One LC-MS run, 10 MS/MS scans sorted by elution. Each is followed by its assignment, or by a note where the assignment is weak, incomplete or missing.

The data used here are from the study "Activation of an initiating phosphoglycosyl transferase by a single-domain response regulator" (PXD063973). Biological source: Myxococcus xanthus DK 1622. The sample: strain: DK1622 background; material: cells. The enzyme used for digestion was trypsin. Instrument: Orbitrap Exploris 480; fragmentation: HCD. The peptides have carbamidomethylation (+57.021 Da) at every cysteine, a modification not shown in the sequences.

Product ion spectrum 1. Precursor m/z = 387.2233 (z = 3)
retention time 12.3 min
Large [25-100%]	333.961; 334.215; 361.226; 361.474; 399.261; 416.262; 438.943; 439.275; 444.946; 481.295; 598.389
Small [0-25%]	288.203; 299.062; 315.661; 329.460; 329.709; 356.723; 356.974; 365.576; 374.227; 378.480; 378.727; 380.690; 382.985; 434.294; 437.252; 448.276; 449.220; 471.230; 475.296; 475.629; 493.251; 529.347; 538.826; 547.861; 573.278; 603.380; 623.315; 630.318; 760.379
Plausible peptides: unknown

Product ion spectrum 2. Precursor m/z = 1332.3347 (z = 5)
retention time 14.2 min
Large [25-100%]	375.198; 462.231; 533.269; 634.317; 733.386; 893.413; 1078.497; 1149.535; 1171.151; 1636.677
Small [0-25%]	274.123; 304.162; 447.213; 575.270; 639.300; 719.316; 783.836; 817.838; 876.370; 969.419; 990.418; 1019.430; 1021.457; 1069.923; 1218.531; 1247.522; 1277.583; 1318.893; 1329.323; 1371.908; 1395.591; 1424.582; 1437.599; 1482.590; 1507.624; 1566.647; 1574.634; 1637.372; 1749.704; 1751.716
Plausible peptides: unassigned

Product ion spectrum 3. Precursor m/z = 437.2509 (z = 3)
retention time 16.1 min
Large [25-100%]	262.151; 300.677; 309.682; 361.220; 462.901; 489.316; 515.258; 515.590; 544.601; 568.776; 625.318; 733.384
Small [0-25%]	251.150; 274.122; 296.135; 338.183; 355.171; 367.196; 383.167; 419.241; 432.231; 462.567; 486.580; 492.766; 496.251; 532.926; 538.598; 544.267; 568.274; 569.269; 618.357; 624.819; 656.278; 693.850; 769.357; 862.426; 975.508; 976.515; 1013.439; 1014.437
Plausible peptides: none found
A peptide near this m/z would explain some peaks: LSSAHLCLEDEKVSR [z=4] - y2 262.151, y3 361.220, y4 489.316, b5 496.251, y5 618.357, y6 733.384, y7 862.426, y8 975.508

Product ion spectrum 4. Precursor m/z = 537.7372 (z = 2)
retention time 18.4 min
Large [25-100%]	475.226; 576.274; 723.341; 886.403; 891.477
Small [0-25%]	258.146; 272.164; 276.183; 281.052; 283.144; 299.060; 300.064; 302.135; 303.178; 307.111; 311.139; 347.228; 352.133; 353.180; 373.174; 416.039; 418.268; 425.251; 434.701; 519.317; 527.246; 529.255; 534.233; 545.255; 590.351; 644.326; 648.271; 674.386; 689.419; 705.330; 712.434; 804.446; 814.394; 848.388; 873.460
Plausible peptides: unknown
A peptide near this m/z would explain some peaks: AISDVATAVTK [z=2] - y3 347.228, y4 418.268, y5 519.317, y6 590.351, y7 689.419, y8 804.446, y9 891.477

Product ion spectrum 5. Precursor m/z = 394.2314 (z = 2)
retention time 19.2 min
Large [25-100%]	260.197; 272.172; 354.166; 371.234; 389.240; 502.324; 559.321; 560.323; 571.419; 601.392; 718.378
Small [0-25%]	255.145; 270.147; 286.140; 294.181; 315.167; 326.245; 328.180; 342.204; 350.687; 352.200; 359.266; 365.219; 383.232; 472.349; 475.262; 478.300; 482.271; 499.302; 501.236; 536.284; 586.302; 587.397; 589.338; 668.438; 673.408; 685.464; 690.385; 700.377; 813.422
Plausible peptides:
1. GEVLELK (65%)
2. none of these (35%)
Identified fragments:
| m/z | ion |
|---|---|
| 260.197 | y2 |
| 286.140 | b3 |
| 342.204 | internal EVL |
| 371.234 | y3-H2O |
| 389.240 | y3 |
| 502.324 | y4 |
| 601.392 | y5 |
Apparently also in the isolation window: TNVLIVK [z=2] - b3 315.167, y3 359.266, y4 472.349, y5 571.419, y6 685.464

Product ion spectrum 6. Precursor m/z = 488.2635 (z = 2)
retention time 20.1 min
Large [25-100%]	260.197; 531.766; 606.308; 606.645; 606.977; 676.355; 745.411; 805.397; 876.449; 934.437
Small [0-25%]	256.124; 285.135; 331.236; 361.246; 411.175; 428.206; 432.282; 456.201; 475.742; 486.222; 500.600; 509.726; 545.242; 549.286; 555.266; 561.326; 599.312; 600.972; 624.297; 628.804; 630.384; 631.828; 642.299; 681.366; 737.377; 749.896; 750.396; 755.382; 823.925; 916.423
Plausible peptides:
1. VMDGEIALK (90%)
Mods: none; Molecular formula: C42H74N10O14S; Source protein: Uncharacterized protein (MXAN_2526, Q1D9C8); Residues: 125-133
Identified fragments:
| m/z | ion |
|---|---|
| 260.197 | y2 |
| 331.236 | y3 |
| 630.384 | y6 |
| 745.411 | y7 |
| 876.449 | y8 |
Apparently also in the isolation window: MGNFHVSIKEEDEATLK [z=4] - y3 361.246, y4 432.282, y5 561.326, y6 676.355, y7 805.397, y8 934.437

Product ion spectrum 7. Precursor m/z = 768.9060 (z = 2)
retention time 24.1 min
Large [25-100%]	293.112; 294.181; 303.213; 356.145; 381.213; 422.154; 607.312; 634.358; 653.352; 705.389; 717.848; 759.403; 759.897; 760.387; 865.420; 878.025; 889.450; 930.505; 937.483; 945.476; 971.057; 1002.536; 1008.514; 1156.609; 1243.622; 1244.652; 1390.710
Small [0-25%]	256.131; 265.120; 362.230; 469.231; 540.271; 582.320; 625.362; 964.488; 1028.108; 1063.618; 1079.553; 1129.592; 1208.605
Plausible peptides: not identified

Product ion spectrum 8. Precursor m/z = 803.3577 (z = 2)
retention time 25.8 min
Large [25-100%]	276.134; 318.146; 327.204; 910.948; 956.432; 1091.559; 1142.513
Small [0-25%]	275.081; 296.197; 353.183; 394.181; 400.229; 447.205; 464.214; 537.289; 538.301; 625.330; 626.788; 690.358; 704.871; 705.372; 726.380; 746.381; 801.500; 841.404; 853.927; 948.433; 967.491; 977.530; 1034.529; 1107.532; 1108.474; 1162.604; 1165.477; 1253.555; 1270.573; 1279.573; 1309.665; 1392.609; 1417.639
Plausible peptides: none found

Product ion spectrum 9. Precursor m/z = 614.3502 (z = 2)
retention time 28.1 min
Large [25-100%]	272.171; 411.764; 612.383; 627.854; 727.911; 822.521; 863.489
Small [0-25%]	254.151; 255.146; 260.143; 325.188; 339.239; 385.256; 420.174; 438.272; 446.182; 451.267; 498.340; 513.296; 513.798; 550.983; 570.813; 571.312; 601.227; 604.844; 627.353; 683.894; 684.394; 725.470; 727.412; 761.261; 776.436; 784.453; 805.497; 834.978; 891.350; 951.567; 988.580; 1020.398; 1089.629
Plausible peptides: no peptide assigned
A peptide near this m/z would explain some peaks: MKCPMNEEPLNLIPR [z=3] - b2 260.143, y2 272.171, y3 385.256, b3 420.174, y4 498.340, y5 612.383, y6 725.470, y7 822.521, b7 891.350, y8 951.567, b8 1020.398

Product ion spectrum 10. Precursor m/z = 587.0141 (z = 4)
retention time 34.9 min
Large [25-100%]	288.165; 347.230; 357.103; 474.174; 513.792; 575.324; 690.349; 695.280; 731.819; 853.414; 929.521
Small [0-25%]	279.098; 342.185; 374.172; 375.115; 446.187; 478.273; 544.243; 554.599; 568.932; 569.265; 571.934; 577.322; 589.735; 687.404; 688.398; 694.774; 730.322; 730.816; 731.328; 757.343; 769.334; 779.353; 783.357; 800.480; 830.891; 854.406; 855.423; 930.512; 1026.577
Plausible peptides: unidentified